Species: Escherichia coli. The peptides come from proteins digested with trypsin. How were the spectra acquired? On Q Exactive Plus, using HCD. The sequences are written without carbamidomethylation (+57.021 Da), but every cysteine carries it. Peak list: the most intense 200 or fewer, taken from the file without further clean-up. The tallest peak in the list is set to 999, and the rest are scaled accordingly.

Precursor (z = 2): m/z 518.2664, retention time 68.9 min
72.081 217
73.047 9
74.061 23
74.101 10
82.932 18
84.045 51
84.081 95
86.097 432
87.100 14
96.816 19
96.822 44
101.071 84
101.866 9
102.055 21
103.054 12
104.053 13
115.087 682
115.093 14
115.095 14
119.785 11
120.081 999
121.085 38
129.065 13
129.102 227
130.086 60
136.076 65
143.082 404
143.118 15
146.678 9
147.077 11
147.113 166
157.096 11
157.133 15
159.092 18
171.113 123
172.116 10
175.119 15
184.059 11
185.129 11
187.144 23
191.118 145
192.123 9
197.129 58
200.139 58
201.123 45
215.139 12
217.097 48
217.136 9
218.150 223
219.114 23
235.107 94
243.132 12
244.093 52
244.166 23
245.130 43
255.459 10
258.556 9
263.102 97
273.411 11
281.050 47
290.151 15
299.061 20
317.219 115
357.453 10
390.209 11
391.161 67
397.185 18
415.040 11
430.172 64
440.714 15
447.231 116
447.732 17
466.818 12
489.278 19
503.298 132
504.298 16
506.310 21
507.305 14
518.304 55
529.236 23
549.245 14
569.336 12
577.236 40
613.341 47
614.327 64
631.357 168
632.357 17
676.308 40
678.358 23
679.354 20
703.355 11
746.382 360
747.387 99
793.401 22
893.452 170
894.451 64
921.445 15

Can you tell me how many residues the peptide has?
9 residues in total.

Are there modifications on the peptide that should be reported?
Negative.

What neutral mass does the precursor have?
Result 1034.518 Da; calc: (m/z − 1.00728) × 2.

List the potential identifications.
1. AAFDQWVAK | confident, 99%

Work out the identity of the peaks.
147.113 -> y1+, 218.150 -> y2+, 317.219 -> y3+, 503.298 -> y4+, 631.357 -> y5+, 746.382 -> y6+, 893.452 -> y7+, 447.231 -> y7++, 143.082 -> b2+, 290.151 -> b3+, 129.102 -> y1-H2O+, 130.086 -> y1-NH3+, 200.139 -> y2-H2O+, 201.123 -> y2-NH3+, 614.327 -> y5-NH3+, 115.087 -> a2+, 143.118 -> VA-CO internal, 171.113 -> VA internal, 191.118 -> AF-CO internal, 219.114 -> AF internal, 235.107 -> FD-CO internal, 244.093 -> DQ internal, 263.102 -> FD internal, 391.161 -> FDQ internal, 430.172 -> DQW internal, 72.081 -> imm V, 84.045 -> imm Q-NH3, 84.081 -> imm K-NH3, 101.071 -> imm Q, 120.081 -> imm F, 159.092 -> imm W, 121.085 -> imm F isotope, 172.116 -> VA internal isotope, 192.123 -> AF-CO internal isotope, 447.732 -> y7++ isotope, 504.298 -> y4+ isotope, 632.357 -> y5+ isotope, 747.387 -> y6+ isotope, 894.451 -> y7+ isotope

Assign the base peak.
Peak m/z 120.081 -> imm F: the immonium ion of phenylalanine.

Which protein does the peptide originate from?
Cytochrome bo(3) ubiquinol oxidase subunit 2 (cyoA, P0ABJ1), residues 229 to 237.